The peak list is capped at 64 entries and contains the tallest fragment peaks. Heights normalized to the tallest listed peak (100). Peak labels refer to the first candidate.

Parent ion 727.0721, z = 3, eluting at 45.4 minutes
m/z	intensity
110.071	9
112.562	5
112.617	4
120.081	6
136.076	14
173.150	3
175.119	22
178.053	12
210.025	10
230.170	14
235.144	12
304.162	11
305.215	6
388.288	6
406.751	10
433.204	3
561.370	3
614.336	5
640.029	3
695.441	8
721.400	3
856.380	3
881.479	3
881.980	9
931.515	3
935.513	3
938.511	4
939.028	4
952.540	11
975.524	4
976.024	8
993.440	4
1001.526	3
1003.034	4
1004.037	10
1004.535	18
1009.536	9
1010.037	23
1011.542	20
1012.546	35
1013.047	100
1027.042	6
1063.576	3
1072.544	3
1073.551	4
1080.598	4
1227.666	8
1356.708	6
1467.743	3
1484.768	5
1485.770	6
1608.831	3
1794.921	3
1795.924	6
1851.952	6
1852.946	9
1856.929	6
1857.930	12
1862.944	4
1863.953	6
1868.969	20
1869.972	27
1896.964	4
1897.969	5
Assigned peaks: 175.119 [y1 +R], 304.162 [y2 +E], 433.204 [y3 +E], 1080.598 [y6 +QSK[+304.2071]], 1356.708 [y8 +EF], 1484.768 [y9 +Q], 695.441 [b3 +YVK[+304.2071]], 952.540 [b5 +QE], 1227.666 [b7 +FQ], 614.336 [b7²⁺], 1063.576 [y6-NH3], 1467.743 [y9-NH3], 935.513 [b5-NH3], 235.144 [a2], 721.400 [precursor-NH3³⁺], 120.081 [immonium F], 136.076 [immonium Y], 305.215 [intact tag], 1485.770 [y9 iso1]
Possible identities:
#1 YVK[+304.2071]QEFQSK[+304.2071]EER	0.99
Mods: a TMTpro tag on K3 and a TMTpro tag on K9
Theoretical neutral mass: 2178.1930 Da
Mass error: +0.7 ppm
Matched intensity: 23%
Backbone bonds with an ion: 8 of 11
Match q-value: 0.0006
Protein: Titin (Ttn, A2ASS6)
Taxon: Mus musculus
Residues whose order the peaks leave open: Y1-K3, S8-K9

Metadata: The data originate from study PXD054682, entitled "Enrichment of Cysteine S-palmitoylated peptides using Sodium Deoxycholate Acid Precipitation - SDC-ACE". Organisms in this study: Acyrthosiphon pisum and Mus musculus. Experimental condition: material: tissue membrane protein fraction (pooled TMT mix of six tissues); tmt channels: kidney, heart, brain, liver, brown adipose tissue, white adipose tissue (2 replicates each), tissue mixture; extract: SDC-ACE enriched de-palmitoylated peptides; method: TMTpro labelling, high pH RP fractionation, Orbitrap Exploris 480, HCD; fraction: high pH fraction 04. The peptides come from proteins digested with trypsin. Note that fragmentation was by HCD.